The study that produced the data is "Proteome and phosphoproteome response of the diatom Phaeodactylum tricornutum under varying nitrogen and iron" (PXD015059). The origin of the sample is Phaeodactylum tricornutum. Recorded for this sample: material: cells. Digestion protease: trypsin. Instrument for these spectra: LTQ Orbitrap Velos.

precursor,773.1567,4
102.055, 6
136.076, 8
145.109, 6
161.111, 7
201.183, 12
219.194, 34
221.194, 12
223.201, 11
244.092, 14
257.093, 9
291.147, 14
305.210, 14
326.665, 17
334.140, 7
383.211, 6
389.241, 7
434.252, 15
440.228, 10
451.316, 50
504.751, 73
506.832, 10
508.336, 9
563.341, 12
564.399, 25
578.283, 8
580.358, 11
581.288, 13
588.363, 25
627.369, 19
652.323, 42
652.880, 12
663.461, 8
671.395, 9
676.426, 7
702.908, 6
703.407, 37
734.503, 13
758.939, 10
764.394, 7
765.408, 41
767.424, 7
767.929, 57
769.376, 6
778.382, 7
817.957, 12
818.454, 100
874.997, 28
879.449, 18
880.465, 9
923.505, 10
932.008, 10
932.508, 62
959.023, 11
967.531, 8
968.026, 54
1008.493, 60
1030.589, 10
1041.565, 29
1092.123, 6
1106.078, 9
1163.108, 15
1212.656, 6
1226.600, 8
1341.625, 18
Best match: [+304.2054]-EM[+15.9949]ALNEFADLTETEYK[+304.2054]EK[+304.2054]
Reliability: 99%
Modifications: an iTRAQ 8-plex tag on the N-terminus, oxidation on M2, an iTRAQ 8-plex tag on K16 and an iTRAQ 8-plex tag on K18
Calculated monoisotopic mass: 3088.6043 Da
Precursor error: -2.1 ppm
Explained intensity: 64%
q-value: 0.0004
Organism: Phaeodactylum tricornutum
Order not shown by the fragments: none
Ions assigned: 102.055 -> immonium E, 136.076 -> immonium Y, 244.092 -> internal NE, 305.210 -> tag ion, 334.140 -> internal FAD, 434.252 -> b1, 451.316 -> y1, 506.832 -> y3^2+, 580.358 -> y2, 581.288 -> b2, 588.363 -> y4^2+, 652.323 -> b3, 652.880 -> y5^2+, 703.407 -> y6^2+, 765.408 -> b4, 767.929 -> y7^2+, 818.454 -> y8^2+, 874.997 -> y9^2+, 879.449 -> b5, 923.505 -> y10-H2O^2+, 932.508 -> y10^2+, 959.023 -> y11-H2O^2+, 968.026 -> y11^2+, 1008.493 -> b6, 1041.565 -> y12^2+, 1106.078 -> y13^2+, 1163.108 -> y14^2+, 1226.600 -> b8, 1341.625 -> b9